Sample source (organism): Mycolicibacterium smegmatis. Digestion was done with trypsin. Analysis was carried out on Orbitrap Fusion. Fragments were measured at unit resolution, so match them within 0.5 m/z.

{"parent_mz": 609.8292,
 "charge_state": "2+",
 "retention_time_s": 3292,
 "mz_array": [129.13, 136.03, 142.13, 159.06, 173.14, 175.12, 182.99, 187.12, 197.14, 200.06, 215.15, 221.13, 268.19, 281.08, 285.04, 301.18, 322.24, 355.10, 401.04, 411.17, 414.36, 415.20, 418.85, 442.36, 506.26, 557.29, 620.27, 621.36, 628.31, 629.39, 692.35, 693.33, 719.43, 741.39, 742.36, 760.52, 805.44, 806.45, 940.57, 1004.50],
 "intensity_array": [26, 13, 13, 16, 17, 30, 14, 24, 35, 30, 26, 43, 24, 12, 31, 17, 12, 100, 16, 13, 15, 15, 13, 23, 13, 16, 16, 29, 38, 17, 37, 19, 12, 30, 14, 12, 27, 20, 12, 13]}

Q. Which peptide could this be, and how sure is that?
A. LTAQIADALM(+15.99)R (99%)

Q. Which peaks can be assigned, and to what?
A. 692.35: y6, 197.14: b2-H2O, 175.12: y1, 621.36: y5, 805.44: y7, 215.15: b2, 268.19: b3-H2O, 187.12: a2, 693.33: y6 13C, 414.36: b4, 506.26: y4, 1004.50: y9, 322.24: y2

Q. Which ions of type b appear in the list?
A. b2 and b4.